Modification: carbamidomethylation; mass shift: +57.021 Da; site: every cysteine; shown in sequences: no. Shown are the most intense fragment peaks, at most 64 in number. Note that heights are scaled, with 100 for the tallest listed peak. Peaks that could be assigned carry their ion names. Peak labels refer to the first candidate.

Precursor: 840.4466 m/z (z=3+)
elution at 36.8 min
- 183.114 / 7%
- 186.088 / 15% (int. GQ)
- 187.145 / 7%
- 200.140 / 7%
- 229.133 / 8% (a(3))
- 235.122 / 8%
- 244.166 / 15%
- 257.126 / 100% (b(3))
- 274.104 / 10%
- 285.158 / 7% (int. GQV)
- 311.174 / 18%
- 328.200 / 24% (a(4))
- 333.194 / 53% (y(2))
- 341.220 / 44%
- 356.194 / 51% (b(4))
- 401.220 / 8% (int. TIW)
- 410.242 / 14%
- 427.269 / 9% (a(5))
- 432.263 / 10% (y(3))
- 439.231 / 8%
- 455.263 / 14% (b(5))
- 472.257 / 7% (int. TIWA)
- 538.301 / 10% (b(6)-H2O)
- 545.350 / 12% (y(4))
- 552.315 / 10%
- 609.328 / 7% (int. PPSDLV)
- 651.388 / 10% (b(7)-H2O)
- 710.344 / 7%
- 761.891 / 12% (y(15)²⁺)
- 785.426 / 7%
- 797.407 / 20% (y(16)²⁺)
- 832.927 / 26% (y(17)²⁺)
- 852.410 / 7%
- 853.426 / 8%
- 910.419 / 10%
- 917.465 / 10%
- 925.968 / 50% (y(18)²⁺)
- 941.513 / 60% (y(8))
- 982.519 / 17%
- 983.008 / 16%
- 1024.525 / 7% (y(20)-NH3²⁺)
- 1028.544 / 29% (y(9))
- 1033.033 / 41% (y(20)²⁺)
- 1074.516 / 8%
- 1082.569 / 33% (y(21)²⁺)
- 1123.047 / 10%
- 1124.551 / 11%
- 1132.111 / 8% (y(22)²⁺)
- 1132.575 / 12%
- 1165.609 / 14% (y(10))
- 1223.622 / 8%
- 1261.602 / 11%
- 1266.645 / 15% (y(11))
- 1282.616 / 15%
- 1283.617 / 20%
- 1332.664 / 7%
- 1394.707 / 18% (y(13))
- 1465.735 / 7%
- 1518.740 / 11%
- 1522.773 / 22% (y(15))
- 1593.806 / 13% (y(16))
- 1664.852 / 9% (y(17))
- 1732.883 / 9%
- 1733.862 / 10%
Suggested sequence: AGQVVTIWAAGAGATHSPPSDLVWK
How sure: 99%
PTMs: none
Chemical formula: C115H175N31O33
Calculated monoisotopic mass: 2518.2969 Da
Error: +8.4 ppm
Cleavages seen: 15 of 24
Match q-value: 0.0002
Observed mass: 2518.318 Da
Residues whose order the peaks leave open: A1-Q3, T6-I7, G11-A12, G13-A14, P18-D21, W24-K25

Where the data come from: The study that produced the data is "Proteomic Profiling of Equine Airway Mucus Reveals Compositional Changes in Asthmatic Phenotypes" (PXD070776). Sampled organism(s): Equus caballus. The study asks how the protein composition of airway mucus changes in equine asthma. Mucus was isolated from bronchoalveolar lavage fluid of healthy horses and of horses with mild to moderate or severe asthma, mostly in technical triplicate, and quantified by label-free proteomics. The protease used was trypsin. Run on Q Exactive HF, fragmented with HCD.